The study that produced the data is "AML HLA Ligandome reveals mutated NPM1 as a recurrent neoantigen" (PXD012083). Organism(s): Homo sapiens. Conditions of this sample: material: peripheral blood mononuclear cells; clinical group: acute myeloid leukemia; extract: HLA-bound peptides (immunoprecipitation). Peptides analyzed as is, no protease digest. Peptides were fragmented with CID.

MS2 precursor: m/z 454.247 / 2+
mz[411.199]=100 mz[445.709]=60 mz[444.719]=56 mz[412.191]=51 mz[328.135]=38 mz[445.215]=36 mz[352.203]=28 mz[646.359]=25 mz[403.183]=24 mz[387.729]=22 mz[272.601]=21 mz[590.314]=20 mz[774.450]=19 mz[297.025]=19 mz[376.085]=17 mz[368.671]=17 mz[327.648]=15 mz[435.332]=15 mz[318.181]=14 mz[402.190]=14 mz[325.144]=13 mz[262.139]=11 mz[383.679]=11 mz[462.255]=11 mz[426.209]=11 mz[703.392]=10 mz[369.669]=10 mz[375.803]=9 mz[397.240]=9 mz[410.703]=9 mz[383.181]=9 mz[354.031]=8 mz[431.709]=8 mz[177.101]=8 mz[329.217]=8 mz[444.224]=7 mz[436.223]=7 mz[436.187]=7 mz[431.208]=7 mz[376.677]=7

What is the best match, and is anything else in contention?
GFIQSLKD (prob. 95%)

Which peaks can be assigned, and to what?
352.203 y6^2, 646.359 b6, 387.729 b7^2, 590.314 y5, 774.450 b7, 318.181 b3, 262.139 y2, 462.255 y4, 703.392 y6, 177.101 a2, 329.217 internal SLK

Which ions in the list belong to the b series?
b3, b6 and b7.